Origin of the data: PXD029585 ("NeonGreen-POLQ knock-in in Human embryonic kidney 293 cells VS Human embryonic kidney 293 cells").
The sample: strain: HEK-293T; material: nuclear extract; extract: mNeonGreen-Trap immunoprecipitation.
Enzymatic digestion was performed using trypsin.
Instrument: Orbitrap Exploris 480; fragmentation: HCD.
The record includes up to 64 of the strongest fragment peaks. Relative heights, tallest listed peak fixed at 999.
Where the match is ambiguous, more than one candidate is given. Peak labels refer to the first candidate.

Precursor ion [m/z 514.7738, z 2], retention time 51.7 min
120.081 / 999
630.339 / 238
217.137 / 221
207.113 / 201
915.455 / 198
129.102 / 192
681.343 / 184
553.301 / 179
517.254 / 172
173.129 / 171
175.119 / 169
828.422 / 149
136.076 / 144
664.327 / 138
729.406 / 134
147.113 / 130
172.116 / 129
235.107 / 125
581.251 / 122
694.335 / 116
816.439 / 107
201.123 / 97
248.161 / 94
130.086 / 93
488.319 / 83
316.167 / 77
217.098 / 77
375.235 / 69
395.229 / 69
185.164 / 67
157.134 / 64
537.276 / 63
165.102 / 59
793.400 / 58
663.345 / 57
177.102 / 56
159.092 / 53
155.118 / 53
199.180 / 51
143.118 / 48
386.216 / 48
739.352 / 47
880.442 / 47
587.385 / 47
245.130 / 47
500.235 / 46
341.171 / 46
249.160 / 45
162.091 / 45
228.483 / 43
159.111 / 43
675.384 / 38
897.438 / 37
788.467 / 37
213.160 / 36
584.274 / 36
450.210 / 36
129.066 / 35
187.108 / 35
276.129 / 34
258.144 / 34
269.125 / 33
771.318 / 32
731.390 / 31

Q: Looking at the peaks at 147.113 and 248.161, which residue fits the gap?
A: A gap of 101.048 fits threonine (T), residue mass 101.048.

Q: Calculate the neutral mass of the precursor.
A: Multiplying (m/z − 1.00728) by 2 gives a neutral mass of 1027.533 Da.

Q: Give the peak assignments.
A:
| m/z | ion |
|---|---|
| 147.113 | y1 +K |
| 248.161 | y2 +T |
| 395.229 | y3 +F |
| 553.301 | y5 +GT |
| 828.422 | y7 +FQ |
| 915.455 | y8 +S |
| 201.123 | b2 +LS |
| 129.102 | y1-H2O |
| 130.086 | y1-NH3 |
| 663.345 | y6-H2O |
| 664.327 | y6-NH3 |
| 897.438 | y8-H2O |
| 173.129 | a2 |
| 120.081 | imm(F) |

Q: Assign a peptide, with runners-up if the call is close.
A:
  LSFQGTFTK (prob. 0.99)
Probably co-isolated: FSVLMQM[+15.9949]R [z=2] - y1 175.119, b2 235.107, y3 450.210, y4 581.251, y5 694.335, y6 793.400, y7 880.442